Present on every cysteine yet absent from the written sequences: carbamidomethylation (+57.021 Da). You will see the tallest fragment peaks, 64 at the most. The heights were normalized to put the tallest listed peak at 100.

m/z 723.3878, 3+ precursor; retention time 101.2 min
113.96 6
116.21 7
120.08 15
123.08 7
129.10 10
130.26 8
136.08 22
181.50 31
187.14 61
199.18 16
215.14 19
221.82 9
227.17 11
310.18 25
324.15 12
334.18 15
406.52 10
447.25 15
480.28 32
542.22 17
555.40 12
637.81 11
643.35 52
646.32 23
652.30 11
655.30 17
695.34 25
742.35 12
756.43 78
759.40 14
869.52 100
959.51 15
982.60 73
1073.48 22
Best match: TLTESPSNENLLILYGLYK (prob. 90%)
Mods: none
Chemical formula: C99H158N22O32
Calculated monoisotopic mass: 2167.1413 Da
Explained intensity: 70%
Order not shown by the fragments: T1-L2, T3-N10, G16-L17, Y18-K19
Annotated peaks:
310.18,y2
480.28,y4
643.35,y5
756.43,y6
869.52,y7
982.60,y8
215.14,b2
1073.48,b10
129.10,y1-H2O
187.14,a2
199.18,int LL-CO
227.17,int LL
334.18,int LYG
542.22,int PSNEN
655.30,int PSNENL
136.08,imm. Y

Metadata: organism=Lathyrus oleraceus. The sample: material: chloroplast membrane fraction; extract: sucrose gradient membrane fraction, in-gel tryptic digest. Digestion: trypsin. MS used: Orbitrap Eclipse.